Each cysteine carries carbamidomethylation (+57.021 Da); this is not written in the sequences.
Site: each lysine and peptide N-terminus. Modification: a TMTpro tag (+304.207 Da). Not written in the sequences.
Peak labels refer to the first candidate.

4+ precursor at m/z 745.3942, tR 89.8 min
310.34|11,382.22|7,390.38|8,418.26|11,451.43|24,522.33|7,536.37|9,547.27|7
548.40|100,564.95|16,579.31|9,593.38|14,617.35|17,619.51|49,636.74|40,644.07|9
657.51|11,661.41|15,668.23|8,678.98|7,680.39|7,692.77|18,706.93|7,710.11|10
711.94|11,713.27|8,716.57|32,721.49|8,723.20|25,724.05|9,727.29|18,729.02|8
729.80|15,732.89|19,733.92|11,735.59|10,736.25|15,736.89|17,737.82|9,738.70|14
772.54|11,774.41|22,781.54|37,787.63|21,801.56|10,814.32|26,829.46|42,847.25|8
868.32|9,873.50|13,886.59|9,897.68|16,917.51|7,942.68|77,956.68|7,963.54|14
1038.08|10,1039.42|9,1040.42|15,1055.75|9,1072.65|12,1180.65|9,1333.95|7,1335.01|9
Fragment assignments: 451.43: y1, 522.33: y2, 619.51: y3, 310.34: y3^2+, 564.95: y9^2+, 644.07: y11^2+, 736.89: y12^2+, 801.56: y13^2+, 781.54: b5, 847.25: b13^2+, 897.68: b14^2+, 1180.65: b21^2+, 956.68: y7-H2O
Rank 1: CSATGSPTPTLEWTGGPGGQLPAK (99%)
Formula: C118[13C]14H210N30[15N]4O41S
Bonds covered: 9 of 23
Protein match: Basement membrane-specific heparan sulfate proteoglycan core protein (HSPG2, P98160)
Residues: 1887-1910
Measured neutral mass: 2977.548 Da

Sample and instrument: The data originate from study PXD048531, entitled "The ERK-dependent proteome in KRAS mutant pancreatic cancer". Origin (species): Homo sapiens. Recorded for this sample: material: cultured cells; health: pancreatic ductal adenocarcinoma (KRAS mutant); extract: total peptides (global proteome); multiplexed conditions: SCH772984 1 uM vs vehicle (DMSO), 1 h and 24 h; fraction: 8. The protease used was trypsin. Spectra were recorded on Orbitrap Fusion Lumos using CID fragmentation. The fragment scans are low resolution (about ±0.5 m/z).